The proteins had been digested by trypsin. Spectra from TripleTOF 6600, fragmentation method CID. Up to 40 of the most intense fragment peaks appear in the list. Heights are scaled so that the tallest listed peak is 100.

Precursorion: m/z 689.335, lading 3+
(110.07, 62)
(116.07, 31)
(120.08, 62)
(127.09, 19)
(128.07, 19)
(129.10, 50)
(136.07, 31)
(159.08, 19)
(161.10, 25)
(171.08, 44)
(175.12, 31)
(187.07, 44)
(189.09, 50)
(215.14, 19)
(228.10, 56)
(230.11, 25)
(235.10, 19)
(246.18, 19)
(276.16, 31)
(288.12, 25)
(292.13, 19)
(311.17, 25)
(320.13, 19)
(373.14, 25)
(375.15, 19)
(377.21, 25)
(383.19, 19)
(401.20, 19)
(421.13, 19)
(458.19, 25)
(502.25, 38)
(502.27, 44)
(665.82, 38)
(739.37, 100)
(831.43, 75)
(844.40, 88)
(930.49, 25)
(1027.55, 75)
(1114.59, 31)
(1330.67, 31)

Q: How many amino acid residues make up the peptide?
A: The peptide is 19 residues long.

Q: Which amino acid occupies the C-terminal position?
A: Arginine, R.

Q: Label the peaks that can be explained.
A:
120.08: Imm-F
159.08: int TG
161.10: a2
171.08: b2-H2O
175.12: y1
189.09: b2
228.10: b3-H2O
276.16: y2
288.12: int TGE
375.15: b4
401.20: int GETI
458.19: b5-H2O
502.27: y4
665.82: y12^2+
739.37: y13^2+
831.43: y7
930.49: y8
1027.55: y9
1114.59: y10
1330.67: y12

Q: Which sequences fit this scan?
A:
- STGETIFDTSPVNSKPETR (highly likely)